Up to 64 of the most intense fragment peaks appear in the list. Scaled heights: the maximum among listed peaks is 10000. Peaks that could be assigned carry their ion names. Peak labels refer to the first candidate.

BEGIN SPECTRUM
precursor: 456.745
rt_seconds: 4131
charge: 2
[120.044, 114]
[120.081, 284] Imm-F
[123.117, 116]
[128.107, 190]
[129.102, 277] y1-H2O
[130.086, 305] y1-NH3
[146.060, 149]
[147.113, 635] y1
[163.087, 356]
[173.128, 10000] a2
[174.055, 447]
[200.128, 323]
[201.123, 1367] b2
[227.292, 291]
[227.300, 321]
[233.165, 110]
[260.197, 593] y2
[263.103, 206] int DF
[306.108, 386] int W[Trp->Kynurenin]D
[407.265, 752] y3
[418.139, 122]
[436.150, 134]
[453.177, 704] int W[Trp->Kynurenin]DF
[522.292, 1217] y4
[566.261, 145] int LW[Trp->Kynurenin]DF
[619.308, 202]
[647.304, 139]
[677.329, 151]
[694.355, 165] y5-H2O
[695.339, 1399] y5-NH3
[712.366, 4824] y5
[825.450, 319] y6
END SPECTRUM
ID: SLW[Trp->Kynurenin]DFLK [fairly high, 90%]
PTMs: oxidation to kynurenine on W3; From protein: Apolipoprotein B-100 (APOB, P04114); Protein positions: 3683-3689; Taxon: Homo sapiens

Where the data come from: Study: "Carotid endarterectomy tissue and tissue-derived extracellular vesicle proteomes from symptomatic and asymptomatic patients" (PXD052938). The sample was prepared from Homo sapiens. The proteins were cleaved with trypsin. Fragmentation: HCD; instrument: Orbitrap Exploris 480.